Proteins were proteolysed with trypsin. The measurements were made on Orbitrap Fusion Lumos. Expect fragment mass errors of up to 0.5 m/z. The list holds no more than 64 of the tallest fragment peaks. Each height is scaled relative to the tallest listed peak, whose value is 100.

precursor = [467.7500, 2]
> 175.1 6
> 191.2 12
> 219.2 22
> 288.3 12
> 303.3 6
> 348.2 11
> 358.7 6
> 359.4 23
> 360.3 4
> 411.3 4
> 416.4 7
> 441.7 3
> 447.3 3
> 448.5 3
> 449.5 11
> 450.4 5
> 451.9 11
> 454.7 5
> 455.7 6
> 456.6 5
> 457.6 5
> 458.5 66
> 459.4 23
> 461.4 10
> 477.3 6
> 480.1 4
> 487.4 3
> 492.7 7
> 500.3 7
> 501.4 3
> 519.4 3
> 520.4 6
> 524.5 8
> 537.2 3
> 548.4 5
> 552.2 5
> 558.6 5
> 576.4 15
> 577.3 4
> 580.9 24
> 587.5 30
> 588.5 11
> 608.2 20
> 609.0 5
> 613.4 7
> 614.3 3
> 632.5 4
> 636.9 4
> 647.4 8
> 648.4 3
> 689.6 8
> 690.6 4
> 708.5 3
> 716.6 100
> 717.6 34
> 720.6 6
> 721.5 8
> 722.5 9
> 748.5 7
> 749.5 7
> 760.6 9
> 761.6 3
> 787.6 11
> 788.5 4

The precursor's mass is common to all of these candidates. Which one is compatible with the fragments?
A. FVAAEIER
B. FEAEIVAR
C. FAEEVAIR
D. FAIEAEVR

FAEEVAIR, candidate C. Matching b and y ions: 3 for A, 8 for B, 14 for C and 7 for D.

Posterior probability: 90%
Annotation:
175.1	y1
288.3	y2
359.4	y3
458.5	y4
587.5	y5
716.6	y6
787.6	y7
219.2	b2
348.2	b3
477.3	b4
576.4	b5
647.4	b6
760.6	b7
191.2	a2
548.4	a5
360.3	y3 iso1
459.4	y4 iso1
577.3	b5 iso1
588.5	y5 iso1
648.4	b6 iso1
717.6	y6 iso1
761.6	b7 iso1
788.5	y7 iso1